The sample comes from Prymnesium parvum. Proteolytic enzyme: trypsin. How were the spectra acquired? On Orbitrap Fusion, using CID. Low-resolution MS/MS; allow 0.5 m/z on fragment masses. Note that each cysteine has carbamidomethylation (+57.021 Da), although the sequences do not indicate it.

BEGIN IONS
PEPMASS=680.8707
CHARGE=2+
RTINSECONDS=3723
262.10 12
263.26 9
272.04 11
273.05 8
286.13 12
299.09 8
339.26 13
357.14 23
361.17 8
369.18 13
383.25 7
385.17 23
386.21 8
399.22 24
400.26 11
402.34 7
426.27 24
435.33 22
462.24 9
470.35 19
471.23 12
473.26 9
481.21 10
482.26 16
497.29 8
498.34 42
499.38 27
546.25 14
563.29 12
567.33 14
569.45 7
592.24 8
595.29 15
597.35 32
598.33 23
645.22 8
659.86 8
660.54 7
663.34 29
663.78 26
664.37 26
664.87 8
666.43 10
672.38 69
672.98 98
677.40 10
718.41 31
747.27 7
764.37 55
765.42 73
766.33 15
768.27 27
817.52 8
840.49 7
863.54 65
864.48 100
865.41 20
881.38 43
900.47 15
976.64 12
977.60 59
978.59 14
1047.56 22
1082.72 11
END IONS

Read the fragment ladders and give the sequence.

The neutral mass of the precursor (m/z 680.8707, 2+) is 1359.727 Da.

Reading the y ions from the C-terminus, with water plus a proton (19.018) as the start:
y2 262.10: +243.08 = a mass that would fit D + K/Q, or E + N, or G + W, or R + S
y3 361.17: +99.07 = V
y4 462.24: +101.07 = T
y5 563.29: +101.05 = T
y6 677.40: +114.11 = N
y7 764.37: +86.97 = S
y8 863.54: +99.17 = V
y9 976.64: +113.10 = L/I
Going from the last y ion to the whole peptide (MH+): 384.09 = an unread stretch

The b series is read from the N-terminus and starts from a proton (1.007):
b? 272.04: +271.03 = a mass that would fit D + R
b? 385.17: +113.13 = L/I
b? 498.34: +113.17 = L/I
b? 597.35: +99.01 = V

Combined: {271.03}LLVSNTTV{243.08}. These steps give only the mass of each gap. I and L are not distinguished.

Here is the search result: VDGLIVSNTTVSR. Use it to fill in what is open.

271.03 = VDG (calculated 271.117)
243.08 = SR (calculated 243.133)
The whole peptide comes to 1359.736 Da, against 1359.727 measured.

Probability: 0.99
Peak annotations:
262.10: y2
272.04: b3
339.26: y6++
357.14: a4
361.17: y3
385.17: b4
386.21: b4 isotope
462.24: y4
470.35: a5
498.34: b5
546.25: y5-NH3
563.29: y5
569.45: a6
597.35: b6
666.43: b7-H2O
677.40: y6
747.27: y7-NH3
764.37: y7
863.54: y8
881.38: b9-H2O
976.64: y9